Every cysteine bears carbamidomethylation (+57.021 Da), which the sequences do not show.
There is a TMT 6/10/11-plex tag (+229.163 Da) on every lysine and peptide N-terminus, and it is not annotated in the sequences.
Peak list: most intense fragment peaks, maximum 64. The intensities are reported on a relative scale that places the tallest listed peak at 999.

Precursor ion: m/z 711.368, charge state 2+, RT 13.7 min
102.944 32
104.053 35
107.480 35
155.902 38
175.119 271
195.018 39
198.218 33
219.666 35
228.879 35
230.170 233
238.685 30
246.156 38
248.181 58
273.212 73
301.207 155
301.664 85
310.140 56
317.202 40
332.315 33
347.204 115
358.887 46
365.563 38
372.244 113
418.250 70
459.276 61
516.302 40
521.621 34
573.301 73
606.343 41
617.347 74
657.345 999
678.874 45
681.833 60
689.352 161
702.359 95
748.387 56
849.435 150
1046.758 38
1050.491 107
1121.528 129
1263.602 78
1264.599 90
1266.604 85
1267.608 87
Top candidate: AASGTMTPETAR
Match confidence: 99%
PTMs: only the fixed ones; Chemical formula: C55[13C]4H101N16[15N]O21S; Matched intensity: 43%; Bond coverage: 10 of 11; From protein: DUF4129 domain-containing protein (E8L03_00240, A0ABX6NB27); Measured neutral mass: 1420.721 Da; Order not shown by the fragments: P8-E9
Fragment ions:
- 104.053: imm. M
- 175.119: y1+
- 230.170: cleaved tag
- 246.156: y2+
- 273.212: a1+
- 301.207: b1+
- 347.204: y3+
- 372.244: b2+
- 459.276: b3+
- 516.302: b4+
- 573.301: y5+
- 617.347: b5+
- 702.359: precursor-H2O++
- 748.387: b6+
- 849.435: b7+
- 1050.491: y10+
- 1121.528: y11+

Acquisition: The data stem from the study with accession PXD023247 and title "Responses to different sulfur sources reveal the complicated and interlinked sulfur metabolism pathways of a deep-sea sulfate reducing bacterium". Species of origin: Oceanidesulfovibrio marinus. The peptides come from proteins digested with trypsin. Acquired on Q Exactive Plus with HCD.